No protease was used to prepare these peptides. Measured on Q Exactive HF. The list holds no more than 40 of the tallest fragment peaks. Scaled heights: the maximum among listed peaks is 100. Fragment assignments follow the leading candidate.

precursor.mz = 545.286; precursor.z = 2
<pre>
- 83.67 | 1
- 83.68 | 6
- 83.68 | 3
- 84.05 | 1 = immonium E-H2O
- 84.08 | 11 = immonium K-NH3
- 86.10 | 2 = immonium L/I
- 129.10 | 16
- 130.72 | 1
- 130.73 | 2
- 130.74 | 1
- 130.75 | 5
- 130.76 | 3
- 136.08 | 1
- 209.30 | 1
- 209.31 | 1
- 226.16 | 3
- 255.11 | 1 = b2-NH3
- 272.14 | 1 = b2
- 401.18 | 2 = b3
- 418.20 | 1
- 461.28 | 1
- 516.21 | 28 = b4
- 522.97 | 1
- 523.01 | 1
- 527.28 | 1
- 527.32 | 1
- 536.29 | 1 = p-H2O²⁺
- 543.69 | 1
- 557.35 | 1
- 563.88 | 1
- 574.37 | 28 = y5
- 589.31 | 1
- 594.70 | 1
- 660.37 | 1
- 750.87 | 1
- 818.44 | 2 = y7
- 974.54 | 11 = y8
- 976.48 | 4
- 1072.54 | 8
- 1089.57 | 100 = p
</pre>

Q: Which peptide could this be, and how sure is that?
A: DREDKRSAL
Certainty: confident, 99%
Could also be: none in contention

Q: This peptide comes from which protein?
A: Tyrosine-protein kinase BAZ1B (BAZ1B, Q9UIG0), residues 487 to 495.